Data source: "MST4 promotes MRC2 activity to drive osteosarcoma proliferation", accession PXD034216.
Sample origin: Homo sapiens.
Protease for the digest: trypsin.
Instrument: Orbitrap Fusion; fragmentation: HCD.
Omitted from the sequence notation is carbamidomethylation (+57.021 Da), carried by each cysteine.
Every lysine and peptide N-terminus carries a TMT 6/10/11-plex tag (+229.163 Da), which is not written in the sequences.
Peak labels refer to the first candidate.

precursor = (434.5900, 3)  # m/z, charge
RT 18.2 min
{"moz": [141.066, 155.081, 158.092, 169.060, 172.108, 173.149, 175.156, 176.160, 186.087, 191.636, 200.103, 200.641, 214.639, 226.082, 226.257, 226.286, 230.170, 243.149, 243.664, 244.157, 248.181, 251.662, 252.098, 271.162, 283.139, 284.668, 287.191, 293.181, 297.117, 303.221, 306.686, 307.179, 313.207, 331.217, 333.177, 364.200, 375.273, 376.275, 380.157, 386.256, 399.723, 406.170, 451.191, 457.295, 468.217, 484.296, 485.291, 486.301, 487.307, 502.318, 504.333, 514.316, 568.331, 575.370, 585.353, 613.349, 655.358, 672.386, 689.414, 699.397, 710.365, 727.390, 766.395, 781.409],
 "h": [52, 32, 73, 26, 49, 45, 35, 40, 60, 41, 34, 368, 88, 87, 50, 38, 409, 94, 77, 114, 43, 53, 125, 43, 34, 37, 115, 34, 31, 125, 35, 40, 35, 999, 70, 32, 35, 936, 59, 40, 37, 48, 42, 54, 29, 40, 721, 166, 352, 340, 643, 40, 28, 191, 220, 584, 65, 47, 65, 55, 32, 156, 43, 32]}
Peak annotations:
155.081  int PG
158.092  int GQ-CO
172.108  int AQ-CO
186.087  int GQ
200.103  int AQ
230.170  cleaved tag
244.157  y2-NH3++
283.139  int PGQ
303.221  a1
331.217  b1
376.275  y1
457.295  a3
468.217  int PGQNA
485.291  b3
487.307  y2-NH3
504.333  y2
575.370  y3
585.353  a4
613.349  b4
672.386  y4-NH3
689.414  y4
699.397  a5
710.365  b5-NH3
727.390  b5
781.409  b6-NH3
Candidate: TPGQNAQK - 99%
Modified residues: only the fixed ones | Error: -1.8 ppm | Matched intensity: 69% | Backbone bonds with an ion: 6 of 7 | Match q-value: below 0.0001 | Measured neutral mass: 1300.748 Da | Order taken from the database: P2-G3